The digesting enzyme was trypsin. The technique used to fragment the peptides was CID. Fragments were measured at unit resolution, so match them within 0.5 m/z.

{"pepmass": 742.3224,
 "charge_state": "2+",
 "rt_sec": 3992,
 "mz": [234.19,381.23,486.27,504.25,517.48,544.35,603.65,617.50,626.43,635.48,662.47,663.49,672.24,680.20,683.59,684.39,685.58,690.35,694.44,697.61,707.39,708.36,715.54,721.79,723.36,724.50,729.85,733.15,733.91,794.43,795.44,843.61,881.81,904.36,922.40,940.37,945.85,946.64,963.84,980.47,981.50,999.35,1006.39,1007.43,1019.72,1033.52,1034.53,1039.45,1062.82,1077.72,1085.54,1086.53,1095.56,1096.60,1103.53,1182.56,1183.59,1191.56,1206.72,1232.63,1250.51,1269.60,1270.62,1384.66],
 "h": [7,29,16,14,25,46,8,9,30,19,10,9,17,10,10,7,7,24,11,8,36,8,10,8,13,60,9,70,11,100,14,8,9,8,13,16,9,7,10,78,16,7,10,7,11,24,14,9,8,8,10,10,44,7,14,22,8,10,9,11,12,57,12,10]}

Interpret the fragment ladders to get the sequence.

Neutral precursor mass: 1482.630 Da, from m/z 742.3224 at charge 2+.

y ladder, read from the C-terminal end, beginning with water plus a proton (19.018):
y2 234.19: +215.17 = a gap consistent with K/Q + S, or N + T
y3 381.23: +147.04 = F
y4 544.35: +163.12 = Y
y5 707.39: +163.04 = Y
y6 794.43: +87.04 = S
y7 980.47: +186.04 = W
y8 1095.56: +115.09 = D
y9 1182.56: +87.00 = S
y10 1269.60: +87.04 = S
y11 1384.66: +115.06 = D
Spacing between the final y ion and MH+: 98.98 = V

b fragments, read from the N-terminus, starting with one proton (1.007):
b? 504.25: +503.24 = a gap, left open
b? 690.35: +186.10 = W
b? 940.37: +250.02 = a gap consistent with C + F, or C + M(+15.99), or H + L/I, or S + Y
b? 1103.53: +163.16 = Y
b? 1250.51: +146.98 = F
Beyond the last b ion, up to the whole peptide (MH+, less water): 215.12 = a gap consistent with K/Q + S, or N + T

Partial sequence: VDSSDWSYYF[215.17].

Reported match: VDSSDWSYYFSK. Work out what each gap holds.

- SK: calculated 215.127, observed 215.17
Total: 1482.630 Da calculated, 1482.630 Da from the precursor.

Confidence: high, 99%
Ions assigned:
794.43 y6
980.47 y7
733.15 precursor-18^2+
1269.60 y10
544.35 y4
1095.56 y8
707.39 y5
626.43 y10-18^2+
381.23 y3
690.35 b6
1182.56 y9
635.48 y10^2+
672.24 b6-18
981.50 y7 M+1
940.37 b8
486.27 b5-18
795.44 y6 M+1
504.25 b5
1103.53 b9
922.40 b8-18
1270.62 y10 M+1
1250.51 b10
1232.63 b10-18
1085.54 b9-18
1384.66 y11
1183.59 y9 M+1
708.36 y5 M+1
234.19 y2
1096.60 y8 M+1